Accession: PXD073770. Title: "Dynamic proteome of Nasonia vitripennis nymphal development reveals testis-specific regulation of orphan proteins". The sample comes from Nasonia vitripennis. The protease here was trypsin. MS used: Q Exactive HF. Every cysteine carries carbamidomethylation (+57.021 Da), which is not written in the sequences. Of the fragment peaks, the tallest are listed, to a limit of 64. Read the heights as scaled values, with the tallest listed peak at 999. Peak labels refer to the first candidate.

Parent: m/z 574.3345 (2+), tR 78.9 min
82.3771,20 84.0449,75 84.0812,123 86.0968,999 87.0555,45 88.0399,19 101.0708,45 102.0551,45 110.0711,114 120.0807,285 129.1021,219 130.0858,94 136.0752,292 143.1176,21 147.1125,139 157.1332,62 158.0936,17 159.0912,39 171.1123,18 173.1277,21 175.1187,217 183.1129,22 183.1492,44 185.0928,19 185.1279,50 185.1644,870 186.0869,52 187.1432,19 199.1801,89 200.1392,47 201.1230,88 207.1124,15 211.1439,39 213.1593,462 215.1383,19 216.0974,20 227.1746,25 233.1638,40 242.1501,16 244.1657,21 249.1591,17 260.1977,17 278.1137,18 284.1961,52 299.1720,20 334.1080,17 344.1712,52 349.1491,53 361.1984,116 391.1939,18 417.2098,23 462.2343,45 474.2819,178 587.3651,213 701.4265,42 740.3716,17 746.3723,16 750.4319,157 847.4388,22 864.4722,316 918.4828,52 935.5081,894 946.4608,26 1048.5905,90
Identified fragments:
y1 +R: 175.1187
y2 +W: 361.1984
y3 +L: 474.2819
y4 +L: 587.3651
y5 +Y: 750.4319
y6 +N: 864.4722
y7 +A: 935.5081
y8 +L: 1048.5905
b2 +VL: 213.1593
b3 +A: 284.1961
y1-17: 158.0936
y2-17: 344.1712
y6-17: 847.4388
y7-17: 918.4828
a2: 185.1644
internal LA-28: 157.1332
internal LA: 185.1279
internal AN: 186.0869
internal LL-28: 199.1801
internal LL: 227.1746
internal NY: 278.1137
internal LAN: 299.1720
internal ANY: 349.1491
internal NYL: 391.1939
internal LANY: 462.2343
imm L/I: 86.0968
imm N: 87.0555
imm Y: 136.0752
imm W: 159.0912
ID: VLANYLLWR
Certainty: firm, 99%
Mods: none
Elemental formula: C56H86N14O12
Monoisotopic mass: 1146.6550 Da
Bond coverage: 8 of 8
Protein match: Uncharacterized protein (100114362, A0A7M7H0Y5)
Location: 339-347
Taxon: Nasonia vitripennis
Order taken from the database: none